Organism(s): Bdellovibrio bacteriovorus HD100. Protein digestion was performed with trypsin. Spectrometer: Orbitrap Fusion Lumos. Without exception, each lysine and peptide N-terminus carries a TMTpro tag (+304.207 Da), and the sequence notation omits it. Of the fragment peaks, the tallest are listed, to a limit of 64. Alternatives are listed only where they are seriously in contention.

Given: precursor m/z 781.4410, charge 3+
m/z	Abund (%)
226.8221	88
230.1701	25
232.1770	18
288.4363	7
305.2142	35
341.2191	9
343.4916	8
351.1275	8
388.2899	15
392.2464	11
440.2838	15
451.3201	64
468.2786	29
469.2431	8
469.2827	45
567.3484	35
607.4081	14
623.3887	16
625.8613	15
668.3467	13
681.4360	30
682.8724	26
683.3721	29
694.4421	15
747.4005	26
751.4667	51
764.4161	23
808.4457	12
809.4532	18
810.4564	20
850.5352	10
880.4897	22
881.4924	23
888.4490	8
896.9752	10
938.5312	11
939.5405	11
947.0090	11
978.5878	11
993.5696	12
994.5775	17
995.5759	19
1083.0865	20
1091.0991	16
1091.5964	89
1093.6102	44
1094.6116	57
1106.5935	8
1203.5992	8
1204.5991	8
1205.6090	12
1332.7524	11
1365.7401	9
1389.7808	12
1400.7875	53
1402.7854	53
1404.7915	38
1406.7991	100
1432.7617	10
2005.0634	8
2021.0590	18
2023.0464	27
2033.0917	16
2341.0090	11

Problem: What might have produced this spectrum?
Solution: SFYKDDQVGSGVK (0.99)

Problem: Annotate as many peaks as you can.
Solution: 305.2142 [whole tag]; 392.2464 [b1]; 451.3201 [y1]; 607.4081 [y3]; 682.8724 [b6^2]; 683.3721 [b6^2 13C]; 694.4421 [y4]; 751.4667 [y5]; 850.5352 [y6]; 888.4490 [b11-NH3^2]; 896.9752 [b11^2]; 978.5878 [y7]; 1093.6102 [y8]; 1094.6116 [y8 13C]

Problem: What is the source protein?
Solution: Fibronectin type-III domain-containing protein (Bd3027, Q6MIW8), residues 772 to 784.

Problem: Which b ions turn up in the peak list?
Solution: b1, b6 and b11.